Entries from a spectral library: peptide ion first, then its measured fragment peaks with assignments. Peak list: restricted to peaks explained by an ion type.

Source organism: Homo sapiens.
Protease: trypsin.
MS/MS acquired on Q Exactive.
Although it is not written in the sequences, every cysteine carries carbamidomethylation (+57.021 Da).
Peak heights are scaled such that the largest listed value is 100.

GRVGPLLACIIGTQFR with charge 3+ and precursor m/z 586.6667
133.04(29) = immonium C(cam)
158.09(5) = y1-NH3
175.12(23) = y1
254.15(12) = internal VGP
551.29(15) = y4
552.36(13) = a6
580.35(37) = b6
608.31(100) = y5
665.44(23) = a7
693.44(27) = b7
721.40(98) = y6
736.48(17) = a8
764.48(30) = b8
834.49(36) = y7
924.50(39) = b9
994.51(25) = y8
1009.60(28) = a10
1037.59(13) = b10
P(correct): 99%